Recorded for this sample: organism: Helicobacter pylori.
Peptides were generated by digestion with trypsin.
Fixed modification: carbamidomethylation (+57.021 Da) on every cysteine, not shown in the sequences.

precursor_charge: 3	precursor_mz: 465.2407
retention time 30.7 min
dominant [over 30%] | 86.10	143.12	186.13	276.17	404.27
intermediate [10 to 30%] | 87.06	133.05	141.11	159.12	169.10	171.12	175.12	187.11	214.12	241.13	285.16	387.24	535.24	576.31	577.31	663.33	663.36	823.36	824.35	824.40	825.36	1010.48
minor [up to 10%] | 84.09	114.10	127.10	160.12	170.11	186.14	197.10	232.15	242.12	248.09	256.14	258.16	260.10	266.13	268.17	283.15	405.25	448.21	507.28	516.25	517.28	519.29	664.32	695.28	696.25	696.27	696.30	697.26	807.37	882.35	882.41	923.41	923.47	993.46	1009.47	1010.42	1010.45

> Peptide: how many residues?
The peptide has 13 residues.

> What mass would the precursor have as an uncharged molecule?
The neutral mass is 1392.700 Da, from (m/z − 1.00728) × 3.

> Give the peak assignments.
m/z 404.27: y3
m/z 519.29: y4
m/z 576.31: y5
m/z 663.33: y6
m/z 823.36: y7
m/z 1009.47: y9
m/z 387.24: y3-NH3

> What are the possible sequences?
GLDVSVCSGDTRK
Estimated probability: 0.85
Competing matches: GLNVSVCSGDTRK selected as M+1 0.15
More than one peptide fits the precursor and some of the fragments.

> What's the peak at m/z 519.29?
The signal at m/z 519.29 is annotated y4: the last 4 residues (DTRK), charge 1+.

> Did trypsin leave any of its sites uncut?
The number of missed sites is 1: after R12.